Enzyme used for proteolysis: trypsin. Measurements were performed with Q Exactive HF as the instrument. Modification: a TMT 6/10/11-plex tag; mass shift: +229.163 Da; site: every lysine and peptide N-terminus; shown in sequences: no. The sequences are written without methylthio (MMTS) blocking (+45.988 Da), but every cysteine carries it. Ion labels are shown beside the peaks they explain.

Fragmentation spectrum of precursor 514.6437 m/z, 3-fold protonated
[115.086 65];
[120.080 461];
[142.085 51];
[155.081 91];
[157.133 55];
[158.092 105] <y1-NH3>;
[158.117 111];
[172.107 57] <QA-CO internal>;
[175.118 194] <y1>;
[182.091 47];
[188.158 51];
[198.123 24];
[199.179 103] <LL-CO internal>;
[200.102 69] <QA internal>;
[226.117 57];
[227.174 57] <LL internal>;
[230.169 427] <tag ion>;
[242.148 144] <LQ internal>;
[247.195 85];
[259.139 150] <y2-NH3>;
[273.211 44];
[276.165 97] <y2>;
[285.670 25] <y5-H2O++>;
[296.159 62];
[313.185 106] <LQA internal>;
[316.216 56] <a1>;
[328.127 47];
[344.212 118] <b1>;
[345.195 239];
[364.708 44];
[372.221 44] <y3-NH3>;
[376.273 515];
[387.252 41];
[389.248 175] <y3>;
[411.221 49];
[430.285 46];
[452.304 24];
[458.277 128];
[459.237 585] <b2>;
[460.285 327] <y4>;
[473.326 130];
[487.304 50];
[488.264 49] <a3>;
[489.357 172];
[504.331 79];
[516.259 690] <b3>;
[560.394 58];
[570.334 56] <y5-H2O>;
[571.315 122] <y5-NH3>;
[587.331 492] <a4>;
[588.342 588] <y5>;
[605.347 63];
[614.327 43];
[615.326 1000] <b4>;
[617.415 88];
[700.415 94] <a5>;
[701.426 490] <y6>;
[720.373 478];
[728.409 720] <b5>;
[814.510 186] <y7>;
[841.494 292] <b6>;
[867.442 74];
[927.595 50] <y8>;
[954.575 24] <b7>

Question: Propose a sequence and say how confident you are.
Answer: NDGVLLLQALTR (confidence 99%)

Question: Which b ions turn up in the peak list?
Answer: b1, b2, b3, b4, b5, b6 and b7.

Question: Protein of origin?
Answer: General vesicular transport factor p115 (Uso1, Q9Z1Z0, Mus musculus), residues 184 to 195; the same sequence is also encoded elsewhere (other genes: 1).

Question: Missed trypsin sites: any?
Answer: No.

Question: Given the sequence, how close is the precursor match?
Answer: The m/z should be 514.6453 in theory, so the error is -3.1 ppm.